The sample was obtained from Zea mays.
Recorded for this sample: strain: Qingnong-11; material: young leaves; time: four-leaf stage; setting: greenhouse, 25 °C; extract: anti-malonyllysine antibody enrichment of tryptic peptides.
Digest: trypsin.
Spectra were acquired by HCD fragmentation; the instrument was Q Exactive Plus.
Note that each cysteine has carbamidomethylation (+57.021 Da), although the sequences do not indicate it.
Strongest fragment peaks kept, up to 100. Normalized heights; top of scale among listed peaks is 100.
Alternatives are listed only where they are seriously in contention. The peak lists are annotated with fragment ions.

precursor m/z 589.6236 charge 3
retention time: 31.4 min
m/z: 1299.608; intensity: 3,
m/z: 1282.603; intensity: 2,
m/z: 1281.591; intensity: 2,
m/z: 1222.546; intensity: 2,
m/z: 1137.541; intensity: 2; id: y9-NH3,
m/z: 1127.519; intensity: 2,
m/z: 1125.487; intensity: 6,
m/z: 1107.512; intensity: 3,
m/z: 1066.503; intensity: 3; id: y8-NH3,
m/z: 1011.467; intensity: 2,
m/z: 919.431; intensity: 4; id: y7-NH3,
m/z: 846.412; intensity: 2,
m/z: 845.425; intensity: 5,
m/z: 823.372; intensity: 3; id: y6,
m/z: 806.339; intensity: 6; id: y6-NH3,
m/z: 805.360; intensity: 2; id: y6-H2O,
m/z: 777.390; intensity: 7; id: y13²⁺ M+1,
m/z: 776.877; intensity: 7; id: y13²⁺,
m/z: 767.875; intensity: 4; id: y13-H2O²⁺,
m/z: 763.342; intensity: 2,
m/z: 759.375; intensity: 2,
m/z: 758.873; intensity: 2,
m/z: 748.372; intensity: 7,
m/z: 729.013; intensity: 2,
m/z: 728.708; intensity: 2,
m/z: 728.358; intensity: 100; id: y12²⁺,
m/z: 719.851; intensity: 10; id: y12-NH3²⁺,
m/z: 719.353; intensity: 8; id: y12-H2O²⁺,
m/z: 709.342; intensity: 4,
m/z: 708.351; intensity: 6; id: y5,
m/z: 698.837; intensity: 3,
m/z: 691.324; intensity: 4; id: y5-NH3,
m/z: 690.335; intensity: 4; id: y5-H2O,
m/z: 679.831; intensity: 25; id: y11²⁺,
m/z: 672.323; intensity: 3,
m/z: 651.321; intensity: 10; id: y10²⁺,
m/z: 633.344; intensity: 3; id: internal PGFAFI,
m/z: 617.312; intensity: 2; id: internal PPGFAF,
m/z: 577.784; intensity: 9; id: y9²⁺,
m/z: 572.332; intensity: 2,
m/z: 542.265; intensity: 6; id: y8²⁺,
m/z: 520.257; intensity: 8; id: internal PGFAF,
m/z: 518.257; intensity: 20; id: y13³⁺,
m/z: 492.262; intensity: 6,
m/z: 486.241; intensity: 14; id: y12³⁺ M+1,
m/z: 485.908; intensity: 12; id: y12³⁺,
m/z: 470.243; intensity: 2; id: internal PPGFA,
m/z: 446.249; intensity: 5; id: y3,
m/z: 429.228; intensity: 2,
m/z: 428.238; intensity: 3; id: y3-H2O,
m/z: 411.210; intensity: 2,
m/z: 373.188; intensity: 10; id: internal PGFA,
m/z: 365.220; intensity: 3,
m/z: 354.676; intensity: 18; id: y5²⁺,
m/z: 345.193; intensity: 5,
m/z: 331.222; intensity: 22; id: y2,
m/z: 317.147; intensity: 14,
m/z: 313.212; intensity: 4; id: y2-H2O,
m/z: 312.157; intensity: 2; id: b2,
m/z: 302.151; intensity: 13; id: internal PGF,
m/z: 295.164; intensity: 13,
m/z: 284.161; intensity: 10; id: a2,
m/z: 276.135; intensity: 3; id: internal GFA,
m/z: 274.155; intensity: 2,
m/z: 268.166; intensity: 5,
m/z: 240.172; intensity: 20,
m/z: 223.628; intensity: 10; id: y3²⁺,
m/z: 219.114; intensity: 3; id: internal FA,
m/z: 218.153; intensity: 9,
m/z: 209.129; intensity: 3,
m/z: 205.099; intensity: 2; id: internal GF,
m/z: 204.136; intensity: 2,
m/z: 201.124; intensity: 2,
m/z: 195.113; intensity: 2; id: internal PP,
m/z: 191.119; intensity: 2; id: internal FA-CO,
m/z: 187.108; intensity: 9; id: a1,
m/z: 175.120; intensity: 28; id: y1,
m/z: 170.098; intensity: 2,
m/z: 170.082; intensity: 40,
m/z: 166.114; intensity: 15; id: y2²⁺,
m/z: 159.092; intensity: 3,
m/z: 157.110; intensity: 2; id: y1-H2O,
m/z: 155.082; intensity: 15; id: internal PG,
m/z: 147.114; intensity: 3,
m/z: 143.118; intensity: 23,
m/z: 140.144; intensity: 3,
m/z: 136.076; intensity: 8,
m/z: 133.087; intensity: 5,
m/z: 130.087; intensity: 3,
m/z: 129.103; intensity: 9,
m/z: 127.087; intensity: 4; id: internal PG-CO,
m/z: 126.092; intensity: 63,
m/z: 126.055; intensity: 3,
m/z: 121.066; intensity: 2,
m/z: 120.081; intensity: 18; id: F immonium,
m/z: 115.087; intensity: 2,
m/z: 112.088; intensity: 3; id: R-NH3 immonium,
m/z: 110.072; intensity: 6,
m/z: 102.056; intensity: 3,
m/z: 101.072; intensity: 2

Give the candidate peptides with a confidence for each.
K(+86.00)PPGFAFIDFDDRR [firm]